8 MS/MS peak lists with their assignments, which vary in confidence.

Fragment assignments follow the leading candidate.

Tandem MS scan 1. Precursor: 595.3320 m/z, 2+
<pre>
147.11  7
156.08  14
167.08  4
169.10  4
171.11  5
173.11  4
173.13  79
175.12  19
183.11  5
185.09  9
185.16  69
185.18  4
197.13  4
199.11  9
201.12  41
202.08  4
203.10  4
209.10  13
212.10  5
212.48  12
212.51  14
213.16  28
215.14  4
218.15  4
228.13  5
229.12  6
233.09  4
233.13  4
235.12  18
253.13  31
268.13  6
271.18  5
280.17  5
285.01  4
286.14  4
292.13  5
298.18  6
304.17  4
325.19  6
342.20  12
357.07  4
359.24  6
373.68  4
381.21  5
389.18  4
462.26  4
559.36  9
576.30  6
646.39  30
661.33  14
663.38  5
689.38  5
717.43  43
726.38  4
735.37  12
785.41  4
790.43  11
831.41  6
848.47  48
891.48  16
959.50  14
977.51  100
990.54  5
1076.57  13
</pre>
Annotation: y1 +R (175.12), y3 +AI (359.24), y5 +SL (559.36), y6 +S (646.39), y7 +A (717.43), y8 +M (848.47), y9 +E (977.51), y10 +V (1076.57), b2 +LV (213.16), b3 +E (342.20), y2-NH3 (271.18), y9-H2O (959.50), a2 (185.16), int(SL-CO) (173.13), int(SL-H2O) (183.11), int(SL) (201.12), int(VE) (229.12)
Sequences that fit:
1. LVEMASSLAIR: almost certain
Calculated monoisotopic mass: 1188.6536 Da; Mass error: -3.5 ppm; Taxon: Homo sapiens

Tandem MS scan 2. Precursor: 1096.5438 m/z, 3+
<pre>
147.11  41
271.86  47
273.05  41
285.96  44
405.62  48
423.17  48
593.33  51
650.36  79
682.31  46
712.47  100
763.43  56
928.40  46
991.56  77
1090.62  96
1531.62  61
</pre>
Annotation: y1 +K (147.11), y5 (593.33), y6 +G (650.36), y7 +L (763.43), y9 +EV (991.56), y10 +V (1090.62), b3 +M[+15.9949]FQ (423.17)
Sequences that fit:
1. M[+15.9949]FQSTAGSGGVQEDALMAVSTLVEVLGGEFLK: about even

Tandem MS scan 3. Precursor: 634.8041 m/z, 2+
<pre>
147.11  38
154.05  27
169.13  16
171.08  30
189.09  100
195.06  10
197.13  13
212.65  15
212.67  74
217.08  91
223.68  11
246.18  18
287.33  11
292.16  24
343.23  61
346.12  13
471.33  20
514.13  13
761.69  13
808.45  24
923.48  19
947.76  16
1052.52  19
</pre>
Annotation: y1 +K (147.11), y2 +V (246.18), y3 +P (343.23), y4 +K (471.33), y7 +SSY (808.45), y8 +D (923.48), y9 +E (1052.52), b2 +SE (217.08), b3 +E (346.12), a2 (189.09), int(PV-CO) (169.13), int(PV) (197.13), int(YK) (292.16)
Sequences that fit:
1. SEEDSSYKPVK: almost certain
Calculated monoisotopic mass: 1267.5932 Da; Mass error: +0.3 ppm; Taxon: Homo sapiens

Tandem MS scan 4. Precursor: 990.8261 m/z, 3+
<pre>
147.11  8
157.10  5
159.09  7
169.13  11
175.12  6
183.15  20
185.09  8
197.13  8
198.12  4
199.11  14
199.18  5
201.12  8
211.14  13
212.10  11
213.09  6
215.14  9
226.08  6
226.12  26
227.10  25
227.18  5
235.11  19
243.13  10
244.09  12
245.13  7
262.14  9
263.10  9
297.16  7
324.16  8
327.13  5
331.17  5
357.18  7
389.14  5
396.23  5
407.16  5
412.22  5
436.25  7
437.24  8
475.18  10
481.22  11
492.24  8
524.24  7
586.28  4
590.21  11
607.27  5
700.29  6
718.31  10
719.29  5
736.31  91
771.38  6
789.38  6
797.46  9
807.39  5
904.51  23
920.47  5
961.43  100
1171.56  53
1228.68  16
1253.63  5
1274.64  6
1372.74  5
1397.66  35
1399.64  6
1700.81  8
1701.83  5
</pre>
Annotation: y1 +K (147.11), y2 +D (262.14), y4 +FD (524.24), y6 +PD (736.31), y8 +PQ (961.43), y8++ (481.22), y10 +PL (1171.56), y10++ (586.28), y12 +PE (1397.66), b2 +DF (263.10), b4 +SG (407.16), b6 +LS (607.27), b8 +SL (807.39), b9 +L (920.47), y6-H2O (718.31), y6-NH3 (719.29), b4-H2O (389.14), b8-H2O (789.38), a2 (235.11), int(SP-CO) (157.10), int(PV-CO) (169.13), int(PL-CO) (183.15), int(SP) (185.09), int(PV) (197.13), int(PQ-CO) (198.12), int(PE-CO) (199.11), int(LL-CO) (199.18), int(LS) (201.12), int(PL) (211.14), int(PD) (213.09), int(LE-CO) (215.14), int(PQ) (226.12), int(PE) (227.10), int(LL) (227.18), int(LE) (243.13), int(PEP) (324.16), int(QSPV) (412.22), int(PLPQ) (436.25), int(PEPL) (437.24), int(PDFD) (475.18), int(PDFDD) (590.21), int(PQPDFD) (700.29)
Sequences that fit:
1. DFSGLSSLLLEQSPVPEPLPQPDFDDK: highly likely
Calculated monoisotopic mass: 2969.4546 Da; Mass error: +0.6 ppm; Taxon: Homo sapiens

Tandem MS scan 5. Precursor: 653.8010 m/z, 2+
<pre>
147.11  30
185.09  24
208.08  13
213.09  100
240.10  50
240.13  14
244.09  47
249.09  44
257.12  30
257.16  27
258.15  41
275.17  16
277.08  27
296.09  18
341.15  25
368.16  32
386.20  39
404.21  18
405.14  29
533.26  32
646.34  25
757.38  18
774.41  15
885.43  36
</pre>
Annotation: y1 +K (147.11), y2 +Q (275.17), y3 +E (404.21), y4 +E (533.26), y5 +L (646.34), y6 +Q (774.41), b2 +M[+15.9949]E (277.08), b3 +Q (405.14), y2-H2O (257.16), y2-NH3 (258.15), y3-H2O (386.20), y6-NH3 (757.38), y7-NH3 (885.43), b3-CH4SO (341.15), a2 (249.09), int(QQ) (257.12)
Sequences that fit:
1. M[+15.9949]EQQQLEEQK: almost certain
Calculated monoisotopic mass: 1305.5871 Da; Mass error: +0.3 ppm; Taxon: Homo sapiens

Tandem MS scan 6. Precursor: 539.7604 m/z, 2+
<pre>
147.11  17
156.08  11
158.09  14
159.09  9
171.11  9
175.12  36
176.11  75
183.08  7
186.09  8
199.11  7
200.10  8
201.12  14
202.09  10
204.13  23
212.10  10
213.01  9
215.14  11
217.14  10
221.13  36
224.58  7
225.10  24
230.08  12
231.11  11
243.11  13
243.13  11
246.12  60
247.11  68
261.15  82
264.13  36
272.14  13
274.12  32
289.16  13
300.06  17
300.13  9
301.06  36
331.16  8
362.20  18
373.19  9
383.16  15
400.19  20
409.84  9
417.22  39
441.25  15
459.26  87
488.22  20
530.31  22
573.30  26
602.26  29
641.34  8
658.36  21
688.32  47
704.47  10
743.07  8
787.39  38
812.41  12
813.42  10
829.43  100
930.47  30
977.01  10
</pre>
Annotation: y1 +K (147.11), y2 +G (204.13), y3 +G (261.15), y4 +T (362.20), y5 +P (459.26), y6 +N (573.30), y7 +D (688.32), y8 +V (787.39), y5-H2O (441.25), y5-H2O++ (221.13), b2-H2O (274.12), b3-H2O (373.19), b4-H2O (488.22), b5-H2O (602.26), a2 (264.13)
Sequences that fit:
1. QYVDNPTGGK: almost certain
Calculated monoisotopic mass: 1077.5091 Da; Mass error: -2.6 ppm; Taxon: Homo sapiens

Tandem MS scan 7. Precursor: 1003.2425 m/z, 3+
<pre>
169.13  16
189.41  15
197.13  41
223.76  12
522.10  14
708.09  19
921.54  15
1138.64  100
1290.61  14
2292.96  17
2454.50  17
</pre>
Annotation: y11 (1138.64)
Sequences that fit:
1. FAPVLINAAEIIIDIYLPVIGQSPVVDK: about even

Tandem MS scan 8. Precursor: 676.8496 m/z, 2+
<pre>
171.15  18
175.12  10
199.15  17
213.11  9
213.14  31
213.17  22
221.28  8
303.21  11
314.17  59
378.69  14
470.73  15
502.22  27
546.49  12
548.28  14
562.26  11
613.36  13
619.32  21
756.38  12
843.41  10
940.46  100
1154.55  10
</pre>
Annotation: y1 +R (175.12), y5 (548.28), y6 +A (619.32), y7 +H (756.38), y7++ (378.69), y8 +S (843.41), y9 +P (940.46), y9++ (470.73), y11 +DV (1154.55), b2 +VV (199.15), b3 +D (314.17), a2 (171.15)
Sequences that fit:
1. VVDVPSHASQSAR: almost certain
Calculated monoisotopic mass: 1351.6844 Da; Mass error: +0.2 ppm; Taxon: Homo sapiens

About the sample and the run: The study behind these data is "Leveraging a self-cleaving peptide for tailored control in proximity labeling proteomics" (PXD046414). The material is from Homo sapiens. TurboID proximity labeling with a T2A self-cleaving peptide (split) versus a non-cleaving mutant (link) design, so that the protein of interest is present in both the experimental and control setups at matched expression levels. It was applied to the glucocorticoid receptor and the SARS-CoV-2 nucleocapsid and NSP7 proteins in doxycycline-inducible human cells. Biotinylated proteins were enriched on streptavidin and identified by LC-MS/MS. Proteins were cut into peptides with trypsin. Instrument of acquisition: Q Exactive HF. The peak lists were processed by MaxQuant, which moves fragments of known charge to their 1+ m/z.